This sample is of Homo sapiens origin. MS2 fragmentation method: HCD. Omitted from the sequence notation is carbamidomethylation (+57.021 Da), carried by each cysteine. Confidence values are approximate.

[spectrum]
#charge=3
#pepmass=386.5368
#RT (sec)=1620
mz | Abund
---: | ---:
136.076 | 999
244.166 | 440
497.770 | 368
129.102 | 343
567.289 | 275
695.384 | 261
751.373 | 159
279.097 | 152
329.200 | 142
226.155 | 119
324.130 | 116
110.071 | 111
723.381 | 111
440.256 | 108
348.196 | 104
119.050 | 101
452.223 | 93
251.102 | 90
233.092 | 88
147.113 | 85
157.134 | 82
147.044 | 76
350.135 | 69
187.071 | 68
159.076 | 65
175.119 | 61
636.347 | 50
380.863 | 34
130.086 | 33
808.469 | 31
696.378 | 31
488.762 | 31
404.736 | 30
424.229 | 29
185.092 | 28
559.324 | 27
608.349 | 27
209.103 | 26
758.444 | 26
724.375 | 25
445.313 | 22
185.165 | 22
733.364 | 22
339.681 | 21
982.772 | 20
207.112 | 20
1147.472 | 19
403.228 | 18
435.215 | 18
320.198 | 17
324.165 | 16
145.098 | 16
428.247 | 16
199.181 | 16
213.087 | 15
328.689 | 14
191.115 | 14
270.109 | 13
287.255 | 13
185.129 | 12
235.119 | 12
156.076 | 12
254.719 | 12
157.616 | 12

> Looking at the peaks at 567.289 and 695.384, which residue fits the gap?
With a residue mass of 128.095, lysine (K) matches the gap of 128.095.

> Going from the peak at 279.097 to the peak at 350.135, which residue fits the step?
Taking the difference yields 71.038, in agreement with alanine (A), residue mass 71.037.

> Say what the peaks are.
immonium H (110.071) | y1-H2O (129.102) | y1-NH3 (130.086) | immonium Y (136.076) | y1 (147.113) | internal-AL-CO (157.134) | internal-DA-CO (159.076) | internal-AL (185.129) | internal-DA (187.071) | y3²⁺ (191.115) | internal-AH (209.103) | y2-H2O (226.155) | internal-HP (235.119) | y2 (244.166) | a2 (251.102) | b2 (279.097) | internal-DAH (324.130) | y6-NH3²⁺ (339.681) | y6²⁺ (348.196) | b3 (350.135) | prec-NH3³⁺ (380.863) | y7²⁺ (404.736) | y8²⁺ (440.256) | internal-KDAH (452.223) | y9-H2O²⁺ (488.762) | y9²⁺ (497.770) | y5 (567.289) | y6 (695.384) | y7 (808.469)

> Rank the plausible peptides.
YDALKDAHPK
Posterior probability: 0.99

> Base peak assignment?
The peak at m/z 136.076 is the ion immonium Y, which here means the immonium ion of tyrosine.